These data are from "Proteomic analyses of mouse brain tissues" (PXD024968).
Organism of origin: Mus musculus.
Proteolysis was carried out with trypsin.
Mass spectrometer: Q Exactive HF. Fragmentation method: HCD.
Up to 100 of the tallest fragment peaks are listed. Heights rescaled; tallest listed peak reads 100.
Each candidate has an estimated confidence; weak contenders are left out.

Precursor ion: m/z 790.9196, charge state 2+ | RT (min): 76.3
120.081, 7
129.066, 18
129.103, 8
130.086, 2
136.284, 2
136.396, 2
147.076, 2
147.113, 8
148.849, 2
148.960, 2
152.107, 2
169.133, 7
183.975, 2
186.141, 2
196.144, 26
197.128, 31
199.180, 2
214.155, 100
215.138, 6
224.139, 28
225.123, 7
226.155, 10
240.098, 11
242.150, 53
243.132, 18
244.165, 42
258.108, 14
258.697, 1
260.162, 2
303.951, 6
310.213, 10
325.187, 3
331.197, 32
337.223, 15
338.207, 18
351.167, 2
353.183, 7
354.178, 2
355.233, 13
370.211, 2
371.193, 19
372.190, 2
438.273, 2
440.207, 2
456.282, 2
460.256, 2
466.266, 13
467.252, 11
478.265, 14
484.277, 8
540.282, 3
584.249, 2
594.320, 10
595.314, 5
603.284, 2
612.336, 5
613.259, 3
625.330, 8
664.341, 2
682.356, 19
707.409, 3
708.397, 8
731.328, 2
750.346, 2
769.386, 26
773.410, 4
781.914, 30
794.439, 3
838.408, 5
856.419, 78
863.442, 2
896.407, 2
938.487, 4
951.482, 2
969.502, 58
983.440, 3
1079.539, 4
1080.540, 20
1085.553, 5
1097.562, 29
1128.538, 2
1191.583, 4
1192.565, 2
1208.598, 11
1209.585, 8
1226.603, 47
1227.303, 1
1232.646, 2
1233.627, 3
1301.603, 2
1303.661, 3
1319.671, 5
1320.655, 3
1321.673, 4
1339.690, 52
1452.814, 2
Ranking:
- QIIEQLSSGFFSPK (0.99)
Modified residues: none; Chemical formula: C73H113N17O22; Explained intensity: 83%; Backbone bonds with an ion: 12 of 13; Order not fixed by the main ion series: Q1-I2
Ions assigned:
214.155 → a2
856.419 → y8
969.502 → y9
242.150 → b2
1339.690 → y12
1226.603 → y11
244.165 → y2
331.197 → y3
781.914 → p-H2O^2
1097.562 → y10
224.139 → b2-H2O
769.386 → y7
1080.540 → y10-NH3
371.193 → int IEQ
682.356 → y6
338.207 → b3-NH3
243.132 → int IE
337.223 → b3-H2O
478.265 → y4
258.108 → int EQ
466.266 → b4-H2O
355.233 → b3
1208.598 → y11-H2O
240.098 → int EQ-H2O
467.252 → b4-NH3
594.320 → b5-H2O
226.155 → y2-H2O
147.113 → y1
1209.585 → y11-NH3
129.103 → y1-H2O
625.330 → y5
708.397 → b6-NH3
484.277 → b4
353.183 → int IEQ-H2O
225.123 → b2-NH3
120.081 → imm F
215.138 → int IE-CO
595.314 → b5-NH3
612.336 → b5
1319.671 → b12-H2O
1085.553 → b10-H2O
838.408 → y8-H2O
1321.673 → y12-H2O
938.487 → b9-H2O
1320.655 → b12-NH3
707.409 → b6-H2O
794.439 → b7-H2O
540.282 → y10-H2O^2
460.256 → y4-H2O
130.086 → y1-NH3
664.341 → y6-H2O
456.282 → a4